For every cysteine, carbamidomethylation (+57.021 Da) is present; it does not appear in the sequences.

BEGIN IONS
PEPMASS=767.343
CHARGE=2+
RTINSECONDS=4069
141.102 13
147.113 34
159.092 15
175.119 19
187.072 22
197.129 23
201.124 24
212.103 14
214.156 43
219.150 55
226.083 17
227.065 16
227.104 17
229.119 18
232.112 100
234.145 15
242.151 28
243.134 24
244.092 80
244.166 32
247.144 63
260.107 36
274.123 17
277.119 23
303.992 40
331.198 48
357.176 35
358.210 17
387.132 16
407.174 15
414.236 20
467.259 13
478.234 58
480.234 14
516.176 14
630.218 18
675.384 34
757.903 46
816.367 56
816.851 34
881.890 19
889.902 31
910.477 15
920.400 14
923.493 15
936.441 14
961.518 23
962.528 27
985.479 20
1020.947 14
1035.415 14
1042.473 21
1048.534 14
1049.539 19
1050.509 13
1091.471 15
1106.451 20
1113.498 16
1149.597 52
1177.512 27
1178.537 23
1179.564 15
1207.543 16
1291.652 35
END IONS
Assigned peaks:
y1: 147.113
y7: 920.400
y8: 1035.415
y9: 1106.451
y10: 1177.512
b2: 244.092
b3: 357.176
y2-NH3: 201.124
y10-CH4SO: 1113.498
b2-H2O: 226.083
b2-NH3: 227.065
Leading candidate: DQLAADMYNFM(+15.99)AK
Posterior probability: 50%
Competing matches: DQLAADM(+15.99)YNFMAK (50%)
The doubt is over which residue is modified.
Protein match: Rho GTPase-activating protein 17 (ARHGAP17, F1N458) | Position in protein: 192-204 | Organism: Bos taurus | Measured neutral mass: 1532.671 Da

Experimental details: In terms of species, the sample is from Bos taurus. Sample details: material: testes parenchyma. Protein cleavage by trypsin. These are HCD spectra acquired on Q Exactive.